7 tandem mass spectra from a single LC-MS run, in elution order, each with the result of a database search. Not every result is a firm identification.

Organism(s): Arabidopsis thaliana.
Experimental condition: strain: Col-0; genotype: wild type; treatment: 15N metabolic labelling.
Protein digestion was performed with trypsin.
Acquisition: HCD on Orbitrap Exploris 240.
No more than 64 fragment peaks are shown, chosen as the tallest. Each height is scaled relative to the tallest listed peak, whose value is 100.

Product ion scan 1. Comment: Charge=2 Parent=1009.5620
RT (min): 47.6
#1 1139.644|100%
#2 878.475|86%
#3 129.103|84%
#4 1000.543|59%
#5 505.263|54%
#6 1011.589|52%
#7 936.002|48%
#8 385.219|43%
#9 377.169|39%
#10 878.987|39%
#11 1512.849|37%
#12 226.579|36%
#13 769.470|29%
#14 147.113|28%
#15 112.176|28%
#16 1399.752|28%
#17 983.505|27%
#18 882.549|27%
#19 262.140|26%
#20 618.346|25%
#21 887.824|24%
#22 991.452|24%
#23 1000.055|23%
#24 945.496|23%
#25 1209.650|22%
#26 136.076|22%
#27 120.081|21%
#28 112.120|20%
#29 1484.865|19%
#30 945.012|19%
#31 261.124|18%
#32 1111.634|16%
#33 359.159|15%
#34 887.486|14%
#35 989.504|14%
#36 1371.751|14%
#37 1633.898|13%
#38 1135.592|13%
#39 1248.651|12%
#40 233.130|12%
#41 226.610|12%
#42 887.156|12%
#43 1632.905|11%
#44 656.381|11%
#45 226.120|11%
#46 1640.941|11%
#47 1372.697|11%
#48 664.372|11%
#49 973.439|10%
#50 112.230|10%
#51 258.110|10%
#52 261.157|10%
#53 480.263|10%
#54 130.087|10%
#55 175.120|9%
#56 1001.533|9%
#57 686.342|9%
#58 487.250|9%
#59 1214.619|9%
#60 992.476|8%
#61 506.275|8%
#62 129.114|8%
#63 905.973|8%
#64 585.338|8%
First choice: RLDSLALLEQPYIKDDK via the M+1 peak
Match confidence: 99%
Other possibilities: -
Fragment matches:
ion	m/z
y1	147.113
y2	262.140
y3	377.169
y4	505.263
y5	618.346
y7	878.475
y10	1248.651
y14	1632.905
b3	385.219
b5	585.338
b6	656.381
b7	769.470
b8	882.549
b9	1011.589
b10	1139.644
b12	1399.752
b13	1512.849
b14	1640.941
b16^2+	936.002
y1-H2O	129.103
y1-NH3	130.087
y3-H2O	359.159
y4-H2O	487.250
y8-NH3	989.504
a1	129.114
precursor-H2O^2+	1000.055
precursor-NH3^2+	1000.543
int. QP	226.120
int. PY-CO	233.130
int. EQ	258.110
int. PY	261.124
Y immonium	136.076
y14 13C	1633.898

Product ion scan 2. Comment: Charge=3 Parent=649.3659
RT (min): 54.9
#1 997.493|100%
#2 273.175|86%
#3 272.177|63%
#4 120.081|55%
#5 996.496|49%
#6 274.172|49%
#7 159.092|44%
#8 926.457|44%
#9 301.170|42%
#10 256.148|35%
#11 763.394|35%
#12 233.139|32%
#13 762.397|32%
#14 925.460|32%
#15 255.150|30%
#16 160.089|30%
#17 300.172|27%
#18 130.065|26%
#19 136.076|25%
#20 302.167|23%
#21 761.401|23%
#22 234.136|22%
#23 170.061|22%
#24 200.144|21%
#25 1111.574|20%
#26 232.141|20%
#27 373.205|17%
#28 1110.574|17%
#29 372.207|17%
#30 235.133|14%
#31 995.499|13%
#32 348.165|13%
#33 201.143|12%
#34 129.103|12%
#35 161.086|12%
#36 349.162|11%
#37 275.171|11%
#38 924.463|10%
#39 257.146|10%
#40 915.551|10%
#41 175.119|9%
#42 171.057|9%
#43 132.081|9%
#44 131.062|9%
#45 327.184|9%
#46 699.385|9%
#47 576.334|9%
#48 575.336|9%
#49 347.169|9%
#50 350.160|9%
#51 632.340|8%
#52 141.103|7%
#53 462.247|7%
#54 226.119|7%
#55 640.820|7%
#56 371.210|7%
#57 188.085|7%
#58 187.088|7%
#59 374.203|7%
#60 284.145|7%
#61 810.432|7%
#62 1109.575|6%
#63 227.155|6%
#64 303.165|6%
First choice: PQVLNFFANPTITVEKK
Match confidence: 25%
Other possibilities: -
Fragment matches:
ion	m/z
y8	915.551
b2	226.119
b6	699.385
y1-H2O	129.103
b10-H2O	1110.574
b10-NH3	1111.574
F immonium	120.081

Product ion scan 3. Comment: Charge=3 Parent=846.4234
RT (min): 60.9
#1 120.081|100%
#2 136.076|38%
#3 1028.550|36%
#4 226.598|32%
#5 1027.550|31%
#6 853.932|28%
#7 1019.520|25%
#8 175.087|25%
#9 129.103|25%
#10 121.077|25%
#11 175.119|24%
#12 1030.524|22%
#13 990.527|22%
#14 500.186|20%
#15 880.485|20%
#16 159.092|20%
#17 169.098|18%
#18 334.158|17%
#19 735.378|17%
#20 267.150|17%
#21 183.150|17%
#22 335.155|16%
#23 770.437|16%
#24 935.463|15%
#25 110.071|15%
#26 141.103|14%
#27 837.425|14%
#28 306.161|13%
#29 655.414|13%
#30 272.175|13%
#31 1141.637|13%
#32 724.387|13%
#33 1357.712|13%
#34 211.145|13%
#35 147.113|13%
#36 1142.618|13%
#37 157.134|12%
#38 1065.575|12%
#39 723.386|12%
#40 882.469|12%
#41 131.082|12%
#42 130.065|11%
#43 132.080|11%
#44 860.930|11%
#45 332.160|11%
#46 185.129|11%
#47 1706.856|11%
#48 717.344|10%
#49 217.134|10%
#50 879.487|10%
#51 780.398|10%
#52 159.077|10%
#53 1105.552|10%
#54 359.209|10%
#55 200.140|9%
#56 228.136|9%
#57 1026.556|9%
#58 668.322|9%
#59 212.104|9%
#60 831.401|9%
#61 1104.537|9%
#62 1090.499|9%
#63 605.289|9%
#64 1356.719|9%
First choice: LAGSGNPAYPGGPFFNPLGFGKDEK
Match confidence: 90%
Other possibilities: -
Fragment matches:
ion	m/z
y1	147.113
y9	990.527
y16	1706.856
y16^2+	853.932
y17^2+	935.463
b2	185.129
b9	831.401
y1-H2O	129.103
a2	157.134
int. PGG	212.104
int. PAY	332.160
F immonium	120.081
Y immonium	136.076

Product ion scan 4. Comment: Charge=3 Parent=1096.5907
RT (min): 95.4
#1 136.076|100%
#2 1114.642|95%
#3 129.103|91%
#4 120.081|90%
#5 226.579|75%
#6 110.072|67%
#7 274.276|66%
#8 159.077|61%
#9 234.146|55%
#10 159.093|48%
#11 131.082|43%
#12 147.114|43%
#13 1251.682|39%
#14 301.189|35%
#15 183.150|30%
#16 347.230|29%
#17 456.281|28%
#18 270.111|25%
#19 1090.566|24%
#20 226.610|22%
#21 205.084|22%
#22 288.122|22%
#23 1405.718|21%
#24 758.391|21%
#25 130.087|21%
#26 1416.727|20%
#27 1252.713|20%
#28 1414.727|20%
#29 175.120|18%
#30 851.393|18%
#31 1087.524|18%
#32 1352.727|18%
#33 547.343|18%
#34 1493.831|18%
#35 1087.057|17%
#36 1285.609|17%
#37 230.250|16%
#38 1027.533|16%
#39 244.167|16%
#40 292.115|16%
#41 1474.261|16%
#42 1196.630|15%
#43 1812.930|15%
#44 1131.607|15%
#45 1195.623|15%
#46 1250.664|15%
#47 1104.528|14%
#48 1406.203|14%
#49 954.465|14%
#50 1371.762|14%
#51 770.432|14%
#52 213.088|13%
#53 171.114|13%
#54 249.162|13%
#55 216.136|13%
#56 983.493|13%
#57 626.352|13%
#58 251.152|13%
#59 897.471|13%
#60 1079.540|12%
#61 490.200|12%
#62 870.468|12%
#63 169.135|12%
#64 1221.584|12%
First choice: KIVDQSVQEYLTEFLELHPDILESIISK via the M+1 peak
Match confidence: 75%
Other possibilities: -
Fragment matches:
ion	m/z
y1	147.114
y2	234.146
y3	347.230
y5	547.343
y10	1114.642
y11	1251.682
y11^2+	626.352
y13	1493.831
b4	456.281
b7	770.432
b9	1027.533
b15^2+	897.471
b18^2+	1087.057
y1-H2O	129.103
y1-NH3	130.087
y2-H2O	216.136
y21-NH3^2+	1250.664
b13-H2O^2+	758.391
b24-NH3^2+	1405.718
precursor-NH3^3+	1090.566
int. PD	213.088
int. LH	251.152
H immonium	110.072
F immonium	120.081
Y immonium	136.076

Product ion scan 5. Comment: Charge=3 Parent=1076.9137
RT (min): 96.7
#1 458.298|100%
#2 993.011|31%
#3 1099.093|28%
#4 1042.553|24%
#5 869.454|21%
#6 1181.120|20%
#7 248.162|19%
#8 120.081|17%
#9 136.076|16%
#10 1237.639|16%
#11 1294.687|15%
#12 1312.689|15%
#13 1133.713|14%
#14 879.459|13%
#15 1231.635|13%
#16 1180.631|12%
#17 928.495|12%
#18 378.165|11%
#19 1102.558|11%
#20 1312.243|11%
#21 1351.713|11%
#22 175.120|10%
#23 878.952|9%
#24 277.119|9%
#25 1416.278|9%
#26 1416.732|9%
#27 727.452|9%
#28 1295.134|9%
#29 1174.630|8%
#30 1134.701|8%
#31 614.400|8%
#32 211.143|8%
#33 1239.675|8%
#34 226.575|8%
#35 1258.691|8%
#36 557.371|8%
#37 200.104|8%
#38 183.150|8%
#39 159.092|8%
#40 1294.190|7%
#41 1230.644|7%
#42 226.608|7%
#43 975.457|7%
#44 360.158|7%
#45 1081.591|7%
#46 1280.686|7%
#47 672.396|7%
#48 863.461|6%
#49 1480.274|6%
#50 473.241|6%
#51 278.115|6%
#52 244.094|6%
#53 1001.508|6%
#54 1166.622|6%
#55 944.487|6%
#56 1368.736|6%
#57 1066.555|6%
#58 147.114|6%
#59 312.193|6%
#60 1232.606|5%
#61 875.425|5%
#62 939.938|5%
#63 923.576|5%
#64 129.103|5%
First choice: FETLLFQWANSLC(cam)QGANLPLPVPLKVDR via the M+2 peak
Match confidence: 90%
Other possibilities: -
Fragment matches:
ion	m/z
y1	175.120
y6	727.452
y8	923.576
y10	1133.713
y20^2+	1081.591
y21^2+	1174.630
y24^2+	1368.736
b2	277.119
b3	378.165
b7	879.459
y12-NH3^2+	672.396
y25-H2O^2+	1416.278
b3-H2O	360.158
b4-H2O	473.241
b10-H2O	1232.606
F immonium	120.081
W immonium	159.092

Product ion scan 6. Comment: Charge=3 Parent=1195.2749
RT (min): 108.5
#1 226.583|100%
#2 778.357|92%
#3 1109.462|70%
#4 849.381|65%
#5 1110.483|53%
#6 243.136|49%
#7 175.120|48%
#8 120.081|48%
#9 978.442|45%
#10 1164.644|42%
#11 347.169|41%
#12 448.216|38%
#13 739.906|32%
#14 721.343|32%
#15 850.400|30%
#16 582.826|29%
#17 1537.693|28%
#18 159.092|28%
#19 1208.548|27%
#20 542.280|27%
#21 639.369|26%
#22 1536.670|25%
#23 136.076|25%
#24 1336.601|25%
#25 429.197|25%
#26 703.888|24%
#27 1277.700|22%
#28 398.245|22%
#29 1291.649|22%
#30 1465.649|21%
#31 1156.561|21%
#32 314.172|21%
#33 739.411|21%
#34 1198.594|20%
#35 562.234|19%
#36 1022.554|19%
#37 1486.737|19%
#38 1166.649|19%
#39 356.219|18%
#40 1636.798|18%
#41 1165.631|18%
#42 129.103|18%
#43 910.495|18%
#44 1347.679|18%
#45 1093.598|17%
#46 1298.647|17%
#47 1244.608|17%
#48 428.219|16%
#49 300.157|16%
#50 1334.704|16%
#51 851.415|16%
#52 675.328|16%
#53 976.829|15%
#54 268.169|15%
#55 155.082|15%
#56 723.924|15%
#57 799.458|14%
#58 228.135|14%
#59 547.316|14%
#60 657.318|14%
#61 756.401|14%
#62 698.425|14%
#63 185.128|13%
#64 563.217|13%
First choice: GPIQIQSNALAALEAIDIEVAEQVMEAGC(cam)ITGDR via the M+1 peak
Match confidence: 99%
Other possibilities: -
Fragment matches:
ion	m/z
y1	175.120
y3	347.169
y4	448.216
y6	721.343
y7	778.357
y8	849.381
y9	978.442
y10	1109.462
y11	1208.548
y12	1336.601
y13	1465.649
y14	1536.670
b2	155.082
b3	268.169
b10	1022.554
b11	1093.598
b12	1164.644
b13	1277.700
int. AID	300.157
int. ALE	314.172
int. EAID	429.197

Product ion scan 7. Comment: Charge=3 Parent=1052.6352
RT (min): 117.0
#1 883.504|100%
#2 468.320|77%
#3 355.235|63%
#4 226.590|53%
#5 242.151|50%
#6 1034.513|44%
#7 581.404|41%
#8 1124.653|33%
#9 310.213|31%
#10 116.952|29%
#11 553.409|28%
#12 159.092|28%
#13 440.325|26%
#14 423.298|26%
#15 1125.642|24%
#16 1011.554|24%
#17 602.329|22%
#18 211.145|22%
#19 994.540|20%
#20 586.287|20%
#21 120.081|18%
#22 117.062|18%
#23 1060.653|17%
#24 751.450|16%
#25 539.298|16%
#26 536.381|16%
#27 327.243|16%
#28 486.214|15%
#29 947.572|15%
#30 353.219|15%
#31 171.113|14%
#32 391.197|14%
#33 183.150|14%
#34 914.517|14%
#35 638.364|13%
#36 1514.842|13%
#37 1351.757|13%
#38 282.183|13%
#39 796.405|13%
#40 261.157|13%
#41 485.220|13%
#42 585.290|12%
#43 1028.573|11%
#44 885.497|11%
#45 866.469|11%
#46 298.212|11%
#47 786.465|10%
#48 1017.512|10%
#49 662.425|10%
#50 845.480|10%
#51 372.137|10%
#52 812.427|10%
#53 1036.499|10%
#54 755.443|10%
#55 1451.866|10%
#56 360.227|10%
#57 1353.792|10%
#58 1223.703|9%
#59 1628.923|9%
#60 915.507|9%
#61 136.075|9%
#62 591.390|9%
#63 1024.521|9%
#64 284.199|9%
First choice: GLALLLPIVPAIAWVLYNILQPAINQVNK via the M+1 peak
Match confidence: 90%
Other possibilities: -
Fragment matches:
ion	m/z
y2	261.157
y3	360.227
y5	602.329
y8	883.504
y9	1011.554
y10	1124.653
y13	1514.842
b2	171.113
b3	242.151
b4	355.235
b5	468.320
b6	581.404
y8-NH3	866.469
y9-NH3	994.540
a4	327.243
a5	440.325
a6	553.409
int. LP-CO	183.150
int. LP	211.145
int. PAI	282.183
int. LAL	298.212
int. PIV	310.213
int. PAIA	353.219
int. LYN	391.197
int. LPIV	423.298
int. PAIAW	539.298
int. PIVPAI	591.390
int. PAIAWV	638.364
Y immonium	136.075
W immonium	159.092